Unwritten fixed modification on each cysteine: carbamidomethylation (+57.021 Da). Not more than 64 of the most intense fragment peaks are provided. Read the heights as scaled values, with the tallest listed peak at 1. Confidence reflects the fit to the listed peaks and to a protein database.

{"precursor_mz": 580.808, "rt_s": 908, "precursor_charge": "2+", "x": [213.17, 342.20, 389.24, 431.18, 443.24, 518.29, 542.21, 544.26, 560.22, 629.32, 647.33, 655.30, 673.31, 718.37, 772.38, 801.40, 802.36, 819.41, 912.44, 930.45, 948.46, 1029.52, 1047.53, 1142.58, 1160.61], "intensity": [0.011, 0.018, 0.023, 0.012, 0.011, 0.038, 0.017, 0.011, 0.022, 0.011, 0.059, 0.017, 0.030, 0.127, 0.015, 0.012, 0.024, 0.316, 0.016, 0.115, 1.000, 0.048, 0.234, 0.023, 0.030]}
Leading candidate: IVETAEELEK, probability 99%
Mods: none; Chemical formula: C50H85N11O20; Monoisotopic mass: 1159.5972 Da; Share of listed intensity explained: 92%; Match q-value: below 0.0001; Residues whose order the peaks leave open: L8-K10
Assignments:
m/z 948.46: y8
m/z 819.41: y7
m/z 1047.53: y9
m/z 718.37: y6
m/z 930.45: y8-H2O
m/z 647.33: y5
m/z 1029.52: y9-H2O
m/z 518.29: y4
m/z 1160.61: p
m/z 389.24: y3
m/z 342.20: b3
m/z 772.38: b7
m/z 801.40: y7-H2O
m/z 431.18: int ETAE
m/z 629.32: y5-H2O

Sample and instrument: Organism: Phytophthora nicotianae. The study asks which membrane proteins of Phytophthora parasitica zoospores could mediate environmental sensing, and whether they are polarized between flagella and cell body. Flagella and cell bodies were separated by vortexing, enriched for membrane proteins, gel-fractionated into bands and analysed by label-free LC-MS/MS in four biological replicates per fraction. Conditions of this sample: material: zoospore flagella membrane fraction; time: zoospore stage; medium: V8 liquid medium, then 2% water agar for 7 days, zoospores released in water; extract: membrane-enriched (Mem-PER), SDS-PAGE gel band in-gel tryptic digest. The protein sample was treated with trypsin for digestion. Acquired on timsTOF Pro.